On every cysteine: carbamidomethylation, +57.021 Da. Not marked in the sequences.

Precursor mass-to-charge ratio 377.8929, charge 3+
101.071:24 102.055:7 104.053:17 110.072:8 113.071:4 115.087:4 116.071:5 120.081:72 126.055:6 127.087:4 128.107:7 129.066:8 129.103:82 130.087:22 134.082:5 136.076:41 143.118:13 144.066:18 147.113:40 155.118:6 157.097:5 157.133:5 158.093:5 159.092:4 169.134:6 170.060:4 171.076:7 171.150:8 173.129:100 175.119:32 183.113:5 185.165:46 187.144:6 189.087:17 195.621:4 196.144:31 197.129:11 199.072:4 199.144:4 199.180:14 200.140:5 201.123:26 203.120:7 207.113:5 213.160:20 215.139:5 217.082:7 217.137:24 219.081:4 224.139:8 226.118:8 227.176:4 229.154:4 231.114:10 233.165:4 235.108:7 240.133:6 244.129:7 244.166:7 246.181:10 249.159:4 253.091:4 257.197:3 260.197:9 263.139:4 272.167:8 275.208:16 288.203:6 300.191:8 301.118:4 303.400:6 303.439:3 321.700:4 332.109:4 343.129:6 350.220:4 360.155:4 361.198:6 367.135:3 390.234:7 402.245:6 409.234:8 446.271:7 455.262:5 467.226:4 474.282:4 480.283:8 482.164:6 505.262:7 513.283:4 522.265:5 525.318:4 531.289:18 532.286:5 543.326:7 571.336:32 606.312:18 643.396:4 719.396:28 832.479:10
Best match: TVVLLTDDKK (firm, 99%)
Elemental formula: C50H90N12O17; Monoisotopic mass: 1130.6547 Da; Error: +1.9 ppm; Protein's organism: Mus musculus
Annotated peaks: 147.113: y(1) +K | 275.208: y(2) +K | 390.234: y(3) +D | 195.621: y(3) 2+ | 505.262: y(4) +D | 606.312: y(5) +T | 719.396: y(6) +L | 832.479: y(7) +L | 201.123: b(2) +TV | 300.191: b(3) +V | 129.103: y(1)-H2O | 130.087: y(1)-NH3 | 257.197: y(2)-H2O | 244.129: y(4)-H2O 2+ | 183.113: b(2)-H2O | 173.129: a(2) | 332.109: TDD internal

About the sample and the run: Species listed for the study: Homo sapiens and Mus musculus. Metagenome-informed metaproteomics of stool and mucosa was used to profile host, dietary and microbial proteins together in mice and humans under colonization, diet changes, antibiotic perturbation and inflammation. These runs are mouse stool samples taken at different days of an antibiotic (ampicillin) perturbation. The digest was prepared with trypsin. Fragmentation type: HCD.